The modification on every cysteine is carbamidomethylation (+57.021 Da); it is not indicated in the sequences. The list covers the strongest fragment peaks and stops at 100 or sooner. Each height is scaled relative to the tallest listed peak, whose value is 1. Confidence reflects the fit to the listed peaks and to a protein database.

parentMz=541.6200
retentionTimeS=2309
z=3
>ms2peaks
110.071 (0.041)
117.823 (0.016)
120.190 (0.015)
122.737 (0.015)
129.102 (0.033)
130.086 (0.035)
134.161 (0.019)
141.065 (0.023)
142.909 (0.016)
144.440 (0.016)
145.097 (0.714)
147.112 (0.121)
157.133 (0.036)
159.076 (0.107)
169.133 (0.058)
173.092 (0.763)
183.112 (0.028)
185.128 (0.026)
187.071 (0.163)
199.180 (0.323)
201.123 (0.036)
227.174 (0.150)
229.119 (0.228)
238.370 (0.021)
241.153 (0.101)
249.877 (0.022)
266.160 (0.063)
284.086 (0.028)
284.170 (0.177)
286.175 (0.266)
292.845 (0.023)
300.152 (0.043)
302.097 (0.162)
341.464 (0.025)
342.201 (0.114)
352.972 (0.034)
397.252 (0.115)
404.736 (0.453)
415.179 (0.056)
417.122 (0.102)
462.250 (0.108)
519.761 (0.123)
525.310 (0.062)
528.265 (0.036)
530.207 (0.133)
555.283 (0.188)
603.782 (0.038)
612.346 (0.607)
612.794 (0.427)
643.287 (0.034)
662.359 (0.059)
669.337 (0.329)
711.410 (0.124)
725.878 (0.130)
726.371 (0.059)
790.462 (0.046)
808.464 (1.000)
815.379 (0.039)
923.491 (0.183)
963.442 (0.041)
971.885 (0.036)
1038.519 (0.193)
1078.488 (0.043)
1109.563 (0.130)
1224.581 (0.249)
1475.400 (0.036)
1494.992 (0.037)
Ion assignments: y1 +K = 147.112, y2 +H = 284.170, y3 +L = 397.252, y4 +Q = 525.310, y5 +S = 612.346, y6 +V = 711.410, y7 +P = 808.464, y7^2+ = 404.736, y8 +D = 923.491, y8^2+ = 462.250, y9 +D = 1038.519, y9^2+ = 519.761, y10 +A = 1109.563, y10^2+ = 555.283, y11 +D = 1224.581, y11^2+ = 612.794, y12^2+ +L = 669.337, y13^2+ +L = 725.878, b2 +TA = 173.092, b3 +L = 286.175, b8 = 815.379, y1-18 = 129.102, y1-17 = 130.086, y2-18 = 266.160, y7-18 = 790.462, a2 = 145.097, int(AL-28) = 157.133, int(DA-28) = 159.076, int(AL) = 185.128, int(DA) = 187.071, int(LL-28) = 199.180, int(LD-28) = 201.123, int(LL) = 227.174, int(LD) = 229.119, int(LDA) = 300.152, int(DAD) = 302.097, int(LLD) = 342.201, int(LDAD) = 415.179, int(DADD) = 417.122, int(PVSQLH) = 662.359, immonium H = 110.071
Top hit: TALLDADDPVSQLHK 0.90
Mods: none
Calculated mass: 1621.8312 Da
Mass error: +4.3 ppm
Intensity explained: 90%
Order not fixed by the main ion series: T1-A2

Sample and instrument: organism=Homo sapiens. How were the ions fragmented? By HCD.